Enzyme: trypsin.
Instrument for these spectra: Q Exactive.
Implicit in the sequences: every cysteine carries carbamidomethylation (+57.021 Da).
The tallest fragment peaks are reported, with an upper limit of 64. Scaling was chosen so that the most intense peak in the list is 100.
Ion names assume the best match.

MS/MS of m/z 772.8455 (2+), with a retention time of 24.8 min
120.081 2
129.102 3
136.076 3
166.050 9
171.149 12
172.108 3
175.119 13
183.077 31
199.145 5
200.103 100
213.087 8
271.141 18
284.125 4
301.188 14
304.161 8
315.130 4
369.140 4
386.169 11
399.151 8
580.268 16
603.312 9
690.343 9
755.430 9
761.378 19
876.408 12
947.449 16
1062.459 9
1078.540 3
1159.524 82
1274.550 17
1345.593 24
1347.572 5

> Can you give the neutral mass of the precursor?
1543.676 Da, the result of (m/z minus 1.00728) times 2.

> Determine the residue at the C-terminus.
R = arginine.

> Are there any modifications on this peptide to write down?
Nope.

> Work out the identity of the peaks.
ion	m/z
a2	172.108
y1	175.119
b2-NH3	183.077
b2	200.103
internal-DP	213.087
b3	271.141
internal-ADP	284.125
y2	304.161
internal-QAD	315.130
b4-NH3	369.140
b4	386.169
internal-ADPD	399.151
y11 2+	580.268
y5	603.312
y6	690.343
y7	761.378
y8	876.408
y9	947.449
y11	1159.524
y12	1274.550
y13	1345.593

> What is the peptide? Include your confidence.
- AQADPDADASGLEER - near certain

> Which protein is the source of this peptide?
Cytochrome c oxidase, cbb3-type, subunit II (Pden_1847, A1B350), residues 184 to 198.

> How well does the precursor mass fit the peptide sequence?
Theoretical m/z 772.8448; mass error +0.9 ppm.

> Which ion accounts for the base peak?
The ion observed at m/z 200.103 is b2. It represents the first 2 residues (AQ), charge 1+.